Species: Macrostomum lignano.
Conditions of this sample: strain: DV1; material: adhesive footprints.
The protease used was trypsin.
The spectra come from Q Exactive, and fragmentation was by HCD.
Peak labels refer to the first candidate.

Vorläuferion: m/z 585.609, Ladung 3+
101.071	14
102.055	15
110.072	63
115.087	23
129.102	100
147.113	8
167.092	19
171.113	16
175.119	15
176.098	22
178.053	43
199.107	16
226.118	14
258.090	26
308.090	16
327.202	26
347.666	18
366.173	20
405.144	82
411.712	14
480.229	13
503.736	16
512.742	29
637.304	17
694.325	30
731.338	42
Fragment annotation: 308.090 y2 +C[+57.0215]E; 405.144 y3 +P; 731.338 y6 +PTK; 366.173 y6^2; 176.098 b2^2 +RH[+57.0215]; 480.229 b3 +E; 694.325 b5 +VD; 347.666 b5^2; 411.712 b6^2 +K; 512.742 b8^2 +SD; 167.092 b2-18^2; 503.736 b8-18^2; 171.113 int PT-28; 199.107 int PT; 258.090 int PC[+57.0215]; 327.202 int PTK; 102.055 E immonium; 110.072 H immonium
Best match: RH[+57.0215]EVDKSDPTKPC[+57.0215]E
Confidence: 40%
Could also be: [+57.0215]-RHEVDKSDPTKPC[+57.0215]E - 25%
Too few site-determining ions to place the modification firmly.